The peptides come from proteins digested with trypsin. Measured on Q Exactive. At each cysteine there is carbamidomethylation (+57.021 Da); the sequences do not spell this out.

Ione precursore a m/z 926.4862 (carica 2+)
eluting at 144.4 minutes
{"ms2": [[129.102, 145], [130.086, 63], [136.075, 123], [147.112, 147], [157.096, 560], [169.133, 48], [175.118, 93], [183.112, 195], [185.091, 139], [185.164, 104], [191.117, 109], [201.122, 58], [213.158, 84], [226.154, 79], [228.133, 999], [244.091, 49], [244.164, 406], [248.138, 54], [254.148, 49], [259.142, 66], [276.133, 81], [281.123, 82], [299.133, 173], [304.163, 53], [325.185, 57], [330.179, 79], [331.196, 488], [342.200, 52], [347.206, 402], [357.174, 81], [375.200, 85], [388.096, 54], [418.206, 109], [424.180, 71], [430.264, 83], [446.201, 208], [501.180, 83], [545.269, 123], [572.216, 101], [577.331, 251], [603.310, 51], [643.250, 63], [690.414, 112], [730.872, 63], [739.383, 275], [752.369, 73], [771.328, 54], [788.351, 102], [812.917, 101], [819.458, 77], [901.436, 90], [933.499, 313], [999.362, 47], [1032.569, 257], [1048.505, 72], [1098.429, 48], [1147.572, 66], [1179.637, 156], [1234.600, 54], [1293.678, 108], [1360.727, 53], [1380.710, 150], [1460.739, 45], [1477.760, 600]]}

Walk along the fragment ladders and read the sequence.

The uncharged mass of the precursor at m/z 926.4862 (2+) is 1850.958 Da.

The y ladder begins at 19.018 (water plus a proton) and is read from the C-terminus:
y1 147.112: +128.094 = K
y2 244.164: +97.052 = P
y3 331.196: +87.032 = S
y4 430.264: +99.068 = V
y5 577.331: +147.067 = F
y6 690.414: +113.083 = L/I
y7 819.458: +129.044 = E
y8 933.499: +114.041 = N
y9 1032.569: +99.070 = V
y10 1179.637: +147.068 = F
y11 1293.678: +114.041 = N
y12 1380.710: +87.032 = S
y13 1477.760: +97.050 = P
From the final y ion to the whole peptide (MH+): 374.21 = residues left unassigned

Stepping through the b ions from the N-terminus, beginning from a proton (1.007):
b ion 157.096: +156.089 = possibly R, or G + V (order not shown)
b ion 228.133: +71.037 = A
b ion 375.200: +147.067 = F

So far the sequence reads [156.089]AFPSNFVNELFVSPK, with masses in place of the unread parts. Leu and Ile weigh the same, so both are written L.

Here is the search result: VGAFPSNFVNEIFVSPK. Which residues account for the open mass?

The gap of 156.089 is VG, calculated 156.090.
Calculated mass 1850.957 Da; observed 1850.958 Da.

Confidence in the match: very strong, 99%
Matched peaks:
| m/z | ion |
|---|---|
| 129.102 | a2 |
| 130.086 | y1-NH3 |
| 147.112 | y1 |
| 157.096 | b2 |
| 185.091 | internal-PS |
| 226.154 | y2-H2O |
| 228.133 | b3 |
| 244.091 | internal-NE |
| 244.164 | y2 |
| 276.133 | internal-GAF |
| 281.123 | internal-PSN-H2O |
| 299.133 | internal-PSN |
| 331.196 | y3 |
| 347.206 | a4 |
| 357.174 | internal-NEI |
| 375.200 | b4 |
| 430.264 | y4 |
| 446.201 | internal-FPSN |
| 545.269 | internal-PSNFV |
| 577.331 | y5 |
| 690.414 | y6 |
| 730.872 | y13-NH3 2+ |
| 739.383 | y13 2+ |
| 812.917 | y14 2+ |
| 819.458 | y7 |
| 933.499 | y8 |
| 1032.569 | y9 |
| 1179.637 | y10 |
| 1293.678 | y11 |
| 1380.710 | y12 |
| 1460.739 | y13-NH3 |
| 1477.760 | y13 |